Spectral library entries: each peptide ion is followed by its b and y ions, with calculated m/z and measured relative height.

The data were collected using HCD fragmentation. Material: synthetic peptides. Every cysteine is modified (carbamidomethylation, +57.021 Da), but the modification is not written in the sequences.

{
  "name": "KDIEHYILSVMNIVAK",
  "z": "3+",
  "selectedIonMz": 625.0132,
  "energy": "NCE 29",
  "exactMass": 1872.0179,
  "mass_to_charge": [861.486, 974.570, 393.693, 450.235, 623.315, 675.386, 786.378, 506.777, 774.454, 899.462, 550.293, 544.345, 1087.654, 218.150, 312.161, 722.369, 872.969, 147.113, 317.218, 778.911, 599.827, 1012.546, 665.347, 694.392, 159.113, 486.256, 828.445, 1099.578, 1250.718, 387.731, 430.302, 487.789],
  "I": [999, 879, 589, 579, 579, 549, 509, 350, 310, 270, 200, 190, 190, 170, 160, 160, 150, 110, 100, 90, 80, 80, 50, 50, 40, 40, 40, 40, 40, 20, 20, 20],
  "ann": ["y_8", "y_9", "b_6^2", "b_7^2", "b_5", "y_6", "b_6", "b_8^2", "y_7", "b_7", "b_9^2", "y_5", "y_10", "y_2", "b_5^2", "b_12^2", "y_15^2", "y_1", "y_3", "b_13^2", "b_10^2", "b_8", "b_11^2", "y_12^2", "y_3^2", "b_4", "b_14^2", "b_9", "y_11", "y_7^2", "y_4", "y_9^2"]
}

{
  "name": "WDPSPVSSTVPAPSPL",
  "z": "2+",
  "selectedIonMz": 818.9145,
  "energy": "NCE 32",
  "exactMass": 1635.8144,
  "mass_to_charge": [229.155, 413.239, 486.198, 581.329, 769.352, 316.187, 682.320, 484.277, 856.384, 680.398, 1056.500, 957.431],
  "I": [999, 380, 290, 280, 70, 60, 60, 50, 50, 40, 40, 30],
  "ann": ["y_2", "y_4", "b_4", "y_6", "b_7", "y_3", "b_6", "y_5", "b_8", "y_7", "b_10", "b_9"]
}

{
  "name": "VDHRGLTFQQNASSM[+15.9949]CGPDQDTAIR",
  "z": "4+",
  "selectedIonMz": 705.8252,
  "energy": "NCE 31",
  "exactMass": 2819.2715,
  "mass_to_charge": [915.453, 684.344, 703.373, 460.288, 575.315, 648.826, 458.230, 972.474, 818.400, 175.119, 527.775, 591.804, 727.860, 771.376, 456.565, 844.894, 926.484, 1132.505, 359.240, 486.741, 566.756, 678.368, 779.416, 1054.543, 288.203, 390.212, 432.886, 463.746, 508.263, 924.909, 953.420, 1367.682, 565.284, 869.399],
  "I": [999, 555, 481, 407, 407, 407, 370, 370, 333, 296, 259, 259, 259, 259, 148, 148, 148, 148, 111, 111, 111, 111, 111, 111, 74, 74, 74, 74, 74, 74, 74, 74, 37, 37],
  "ann": ["y_8", "b_12^2", "y_6", "y_4", "y_5", "b_11^2", "y_8^2", "y_9", "y_7", "y_1", "b_9^2", "b_10^2", "b_13^2", "b_14^2", "b_12^3", "b_15^2", "b_8", "y_10", "y_3", "y_9^2", "y_10^2", "b_6", "b_7", "b_9", "y_2", "b_7^2", "b_11^3", "b_8^2", "b_4", "b_16^2", "b_17^2", "b_12", "b_5", "y_23^3"]
}

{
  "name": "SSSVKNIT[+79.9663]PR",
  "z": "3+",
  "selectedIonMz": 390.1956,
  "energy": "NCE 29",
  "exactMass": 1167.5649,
  "mass_to_charge": [272.172, 175.071, 404.707, 680.313, 175.119, 808.408, 497.758, 541.274, 453.186, 454.242, 603.310, 136.589],
  "I": [999, 210, 170, 170, 150, 80, 60, 50, 40, 30, 30, 10],
  "ann": ["y_2", "b_2", "y_6^2", "y_5", "y_1", "y_6", "y_8^2", "y_9^2", "y_3", "y_7^2", "b_6", "y_2^2"]
}

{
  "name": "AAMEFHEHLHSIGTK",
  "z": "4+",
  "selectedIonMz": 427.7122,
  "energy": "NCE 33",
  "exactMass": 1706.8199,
  "mass_to_charge": [579.804, 505.298, 305.182, 653.339, 642.357, 717.860, 143.081, 147.113, 321.682, 892.500, 418.266, 1021.543, 755.441, 522.589, 248.160, 435.895, 783.380, 446.754, 511.275, 386.872, 378.224, 478.909, 546.268, 1158.601],
  "I": [999, 959, 889, 809, 799, 749, 729, 649, 509, 470, 420, 420, 380, 320, 300, 270, 240, 230, 230, 210, 130, 100, 90, 70],
  "ann": ["y_10^2", "y_5", "y_3", "y_11^2", "y_6", "y_12^2", "b_2", "y_1", "y_6^2", "y_8", "y_4", "y_9", "y_7", "y_13^3", "y_2", "y_11^3", "y_13^2", "y_8^2", "y_9^2", "y_10^3", "y_7^2", "y_12^3", "y_14^3", "y_10"]
}

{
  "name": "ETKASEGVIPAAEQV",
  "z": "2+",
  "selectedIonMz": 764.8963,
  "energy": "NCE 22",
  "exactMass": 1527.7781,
  "mass_to_charge": [614.314, 915.478, 727.398, 802.394, 706.357, 246.145, 1283.648, 1154.605, 375.187, 642.328, 1083.568, 446.225, 517.262, 646.304, 430.230, 577.806, 883.488, 1012.531],
  "I": [999, 679, 220, 160, 140, 130, 100, 70, 50, 50, 50, 40, 30, 30, 20, 20, 20, 20],
  "ann": ["y_6", "b_9", "y_7", "b_8", "b_14^2", "y_2", "b_13", "b_12", "y_3", "b_13^2", "b_11", "y_4", "y_5", "b_6", "b_4", "b_12^2", "y_9", "y_10"]
}

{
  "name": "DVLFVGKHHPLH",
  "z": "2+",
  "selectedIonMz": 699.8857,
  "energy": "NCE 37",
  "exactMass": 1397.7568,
  "mass_to_charge": [156.077, 215.103, 328.187, 366.214, 825.448, 269.161, 924.516, 475.255, 503.272, 640.331, 1071.585, 462.762, 536.296, 1033.558, 413.228, 592.838, 642.372, 768.426, 1184.669, 574.324, 896.499, 1243.695],
  "I": [999, 609, 450, 350, 180, 140, 110, 90, 90, 70, 70, 50, 40, 40, 30, 30, 30, 30, 20, 10, 10, 10],
  "ann": ["y_1", "b_2", "b_3", "y_3", "y_7", "y_2", "y_8", "b_4", "y_4", "y_5", "y_9", "y_8^2", "y_9^2", "b_9", "y_7^2", "y_10^2", "y_11^2", "y_6", "y_10", "b_5", "b_8", "b_11"]
}

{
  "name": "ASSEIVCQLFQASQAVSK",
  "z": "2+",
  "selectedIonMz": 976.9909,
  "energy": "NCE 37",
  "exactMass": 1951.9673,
  "mass_to_charge": [375.151, 234.145, 619.341, 690.378, 965.505, 404.250, 333.213, 488.235, 159.076, 147.113, 818.437, 1366.678, 532.309, 1078.589, 587.304, 1465.747, 1206.648, 875.393, 246.108, 733.377],
  "I": [999, 969, 709, 599, 539, 450, 430, 390, 300, 290, 290, 280, 220, 220, 180, 100, 80, 70, 60, 50],
  "ann": ["b_4", "y_2", "y_6", "y_7", "y_9", "y_4", "y_3", "b_5", "b_2", "y_1", "y_8", "y_12", "y_5", "y_10", "b_6", "y_13", "y_11", "b_8", "b_3", "y_13^2"]
}

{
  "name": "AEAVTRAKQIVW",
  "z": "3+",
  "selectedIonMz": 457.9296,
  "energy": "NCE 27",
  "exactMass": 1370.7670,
  "mass_to_charge": [586.351, 201.087, 205.097, 650.872, 304.166, 550.832, 534.812, 272.124, 501.298, 584.346, 478.270, 827.473, 371.193, 628.341, 699.378],
  "I": [999, 420, 250, 240, 120, 120, 110, 80, 50, 50, 40, 20, 10, 10, 10],
  "ann": ["y_10^2", "b_2", "y_1", "y_11^2", "y_2", "y_9^2", "b_10^2", "b_3", "y_8^2", "b_11^2", "b_9^2", "b_8", "b_4", "b_6", "b_7"]
}

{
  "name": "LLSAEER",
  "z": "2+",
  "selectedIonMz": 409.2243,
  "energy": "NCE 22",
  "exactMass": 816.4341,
  "mass_to_charge": [591.273, 227.175, 704.357, 504.241, 304.162, 352.682, 433.204, 296.140, 314.207],
  "I": [999, 270, 100, 60, 30, 30, 30, 20, 20],
  "ann": ["y_5", "b_2", "y_6", "y_4", "y_2", "y_6^2", "y_3", "y_5^2", "b_3"]
}

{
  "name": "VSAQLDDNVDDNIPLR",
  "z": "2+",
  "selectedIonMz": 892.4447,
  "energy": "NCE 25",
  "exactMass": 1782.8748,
  "mass_to_charge": [385.256, 1285.602, 842.437, 1398.686, 1170.575, 386.203, 941.505, 499.287, 1055.548, 175.119, 727.410, 799.394, 187.108, 498.340, 612.383, 763.876, 614.314, 729.341, 842.910, 258.145, 288.203, 699.847, 1526.745, 942.453, 1597.782, 1684.814],
  "I": [999, 450, 270, 270, 170, 160, 120, 110, 110, 80, 80, 80, 70, 70, 60, 60, 50, 50, 40, 30, 30, 30, 30, 20, 20, 20],
  "ann": ["y_3", "y_11", "y_7", "y_12", "y_10", "b_4", "y_8", "b_5", "y_9", "y_1", "y_6", "y_14^2", "b_2", "y_4", "y_5", "y_13^2", "b_6", "b_7", "y_15^2", "b_3", "y_2", "y_12^2", "y_13", "b_9", "y_14", "y_15"]
}

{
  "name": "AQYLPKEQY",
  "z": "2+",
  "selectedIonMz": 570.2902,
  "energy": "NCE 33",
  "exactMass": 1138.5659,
  "mass_to_charge": [664.330, 200.103, 363.166, 777.414, 940.477, 567.277, 182.081, 310.140, 439.182, 958.499, 332.669, 830.441],
  "I": [999, 809, 280, 170, 130, 100, 90, 30, 30, 20, 10, 10],
  "ann": ["y_5", "b_2", "b_3", "y_6", "y_7", "y_4", "y_1", "y_2", "y_3", "b_8", "y_5^2", "b_7"]
}

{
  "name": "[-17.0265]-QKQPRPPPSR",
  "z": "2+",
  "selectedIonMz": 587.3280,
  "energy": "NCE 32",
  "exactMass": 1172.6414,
  "mass_to_charge": [553.309, 175.119, 621.347, 999.537, 403.735, 240.134, 368.193, 467.764, 311.177, 456.257],
  "I": [999, 829, 739, 350, 290, 240, 200, 170, 110, 90],
  "ann": ["y_5", "y_1", "b_5", "b_9", "y_7^2", "b_2", "b_3", "y_8^2", "b_5^2", "y_4"]
}